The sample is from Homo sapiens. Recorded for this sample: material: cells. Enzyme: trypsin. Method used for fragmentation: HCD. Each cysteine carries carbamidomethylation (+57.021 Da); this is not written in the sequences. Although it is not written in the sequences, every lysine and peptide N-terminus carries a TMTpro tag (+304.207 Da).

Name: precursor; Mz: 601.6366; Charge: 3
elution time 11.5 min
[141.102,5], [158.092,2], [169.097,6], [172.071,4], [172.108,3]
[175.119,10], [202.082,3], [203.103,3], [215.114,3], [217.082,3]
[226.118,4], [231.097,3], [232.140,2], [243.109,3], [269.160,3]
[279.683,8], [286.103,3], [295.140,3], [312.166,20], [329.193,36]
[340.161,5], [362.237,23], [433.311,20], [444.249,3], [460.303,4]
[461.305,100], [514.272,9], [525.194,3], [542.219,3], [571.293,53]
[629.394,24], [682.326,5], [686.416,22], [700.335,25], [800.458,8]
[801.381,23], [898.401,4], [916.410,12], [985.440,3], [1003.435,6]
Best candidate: GVPAGNSDTEGGQPGR (prob. 99%)
Error: +0.0 ppm; Matched intensity: 94%; Bond coverage: 13 of 15; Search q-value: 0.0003; Protein match: Apoptotic chromatin condensation inducer in the nucleus (ACIN1, Q9UKV3); Order taken from the database: P3-A4, G12-Q13
Peaks accounted for:
[141.102,5] (int. PA-CO), [158.092,2] (y1-NH3), [169.097,6] (int. PA), [172.071,4] (int. GN), [172.108,3] (unassigned)
[175.119,10] (y1), [202.082,3] (int. NS), [203.103,3] (int. TE-CO), [215.114,3] (y2-NH3), [217.082,3] (int. DT)
[226.118,4] (int. QP), [231.097,3] (int. TE), [232.140,2] (y2), [243.109,3] (int. AGN), [269.160,3] (unassigned)
[279.683,8] (unassigned), [286.103,3] (unassigned), [295.140,3] (unassigned), [312.166,20] (y3-NH3), [329.193,36] (y3)
[340.161,5] (int. PAGN), [362.237,23] (b1), [433.311,20] (a2), [444.249,3] (unassigned), [460.303,4] (unassigned)
[461.305,100] (b2), [514.272,9] (y5), [525.194,3] (unassigned), [542.219,3] (int. PAGNSD), [571.293,53] (y6)
[629.394,24] (b4), [682.326,5] (y7-H2O), [686.416,22] (b5), [700.335,25] (y7), [800.458,8] (b6)
[801.381,23] (y8), [898.401,4] (y9-H2O), [916.410,12] (y9), [985.440,3] (y10-H2O), [1003.435,6] (y10)